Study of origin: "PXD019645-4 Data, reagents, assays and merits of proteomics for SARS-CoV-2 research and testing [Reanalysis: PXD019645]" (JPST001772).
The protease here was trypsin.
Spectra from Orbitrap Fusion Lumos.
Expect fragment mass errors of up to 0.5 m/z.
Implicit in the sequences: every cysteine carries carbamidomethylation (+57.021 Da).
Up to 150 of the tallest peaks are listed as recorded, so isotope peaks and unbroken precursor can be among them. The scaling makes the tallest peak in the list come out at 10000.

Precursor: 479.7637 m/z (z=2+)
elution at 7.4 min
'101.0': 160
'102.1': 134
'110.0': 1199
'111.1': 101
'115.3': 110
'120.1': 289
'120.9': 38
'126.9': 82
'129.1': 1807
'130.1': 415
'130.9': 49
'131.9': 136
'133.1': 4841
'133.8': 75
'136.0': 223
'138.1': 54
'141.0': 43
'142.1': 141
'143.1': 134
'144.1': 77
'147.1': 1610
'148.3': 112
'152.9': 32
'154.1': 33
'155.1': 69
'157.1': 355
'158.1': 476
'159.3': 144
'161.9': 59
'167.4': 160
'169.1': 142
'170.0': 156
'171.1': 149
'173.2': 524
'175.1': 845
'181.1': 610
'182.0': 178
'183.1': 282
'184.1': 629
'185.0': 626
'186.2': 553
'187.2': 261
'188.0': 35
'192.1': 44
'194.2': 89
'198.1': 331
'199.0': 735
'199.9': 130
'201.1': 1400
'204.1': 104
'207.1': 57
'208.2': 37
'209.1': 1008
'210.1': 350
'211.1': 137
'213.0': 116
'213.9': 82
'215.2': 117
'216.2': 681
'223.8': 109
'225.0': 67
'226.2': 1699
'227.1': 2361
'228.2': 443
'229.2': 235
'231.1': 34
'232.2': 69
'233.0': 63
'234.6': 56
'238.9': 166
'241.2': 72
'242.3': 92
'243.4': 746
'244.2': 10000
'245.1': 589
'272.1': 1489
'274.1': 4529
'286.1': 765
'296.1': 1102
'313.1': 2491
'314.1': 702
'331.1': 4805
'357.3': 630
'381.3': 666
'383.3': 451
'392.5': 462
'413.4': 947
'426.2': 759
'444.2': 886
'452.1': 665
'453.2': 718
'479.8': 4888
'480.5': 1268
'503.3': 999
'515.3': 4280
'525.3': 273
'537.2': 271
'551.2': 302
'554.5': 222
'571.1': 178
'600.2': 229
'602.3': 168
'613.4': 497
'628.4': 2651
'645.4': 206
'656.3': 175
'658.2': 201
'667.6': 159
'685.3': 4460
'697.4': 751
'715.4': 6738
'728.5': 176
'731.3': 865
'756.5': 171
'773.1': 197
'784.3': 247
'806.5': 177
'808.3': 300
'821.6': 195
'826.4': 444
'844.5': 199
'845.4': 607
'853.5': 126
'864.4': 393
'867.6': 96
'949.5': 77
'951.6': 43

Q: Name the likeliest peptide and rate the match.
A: {"DQSLALSPK": "almost certain, 99%"}

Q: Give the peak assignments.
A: y1 = 147.1, y2 = 244.2, y5 = 515.3, y6 = 628.4, y7 = 715.4, b4 = 444.2, y1-H2O = 129.1, y8-NH3 = 826.4, y8-H2O(2+) = 413.4, b2-NH3 = 227.1, b3-H2O = 313.1, a2 = 216.2, y2-H2O or b2-H2O = 226.2, b3 or y3 = 331.1

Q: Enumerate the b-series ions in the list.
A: b4.